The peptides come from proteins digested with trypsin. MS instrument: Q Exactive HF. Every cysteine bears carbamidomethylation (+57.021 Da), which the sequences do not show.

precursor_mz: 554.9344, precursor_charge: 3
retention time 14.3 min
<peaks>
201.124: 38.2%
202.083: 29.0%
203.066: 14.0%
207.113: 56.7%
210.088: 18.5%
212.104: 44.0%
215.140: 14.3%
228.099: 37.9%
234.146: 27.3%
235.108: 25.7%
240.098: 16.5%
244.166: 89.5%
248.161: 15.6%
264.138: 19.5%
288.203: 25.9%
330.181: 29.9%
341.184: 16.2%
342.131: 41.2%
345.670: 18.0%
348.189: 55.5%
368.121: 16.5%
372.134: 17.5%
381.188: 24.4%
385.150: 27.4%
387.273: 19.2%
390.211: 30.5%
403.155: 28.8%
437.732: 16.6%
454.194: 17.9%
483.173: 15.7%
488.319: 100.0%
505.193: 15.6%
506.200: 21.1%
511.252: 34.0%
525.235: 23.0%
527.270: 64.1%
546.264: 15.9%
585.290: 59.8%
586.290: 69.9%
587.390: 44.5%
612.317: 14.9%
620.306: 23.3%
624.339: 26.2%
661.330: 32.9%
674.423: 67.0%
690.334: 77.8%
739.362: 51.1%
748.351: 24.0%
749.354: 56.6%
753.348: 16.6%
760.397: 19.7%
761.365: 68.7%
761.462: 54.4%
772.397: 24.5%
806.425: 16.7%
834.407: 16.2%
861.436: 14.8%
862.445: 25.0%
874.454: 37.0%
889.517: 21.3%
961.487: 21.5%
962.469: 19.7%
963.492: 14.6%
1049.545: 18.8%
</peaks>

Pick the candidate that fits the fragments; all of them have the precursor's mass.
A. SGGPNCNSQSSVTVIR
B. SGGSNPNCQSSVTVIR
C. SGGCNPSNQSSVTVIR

SGGSNPNCQSSVTVIR, candidate B.

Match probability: 0.99
Matched peaks:
y2	288.203
y3	387.273
y4	488.319
y5	587.390
y6	674.423
y7	761.462
y8	889.517
y9	1049.545
b3	202.083
b5	403.155
b5-H2O	385.150
internal PNC	372.134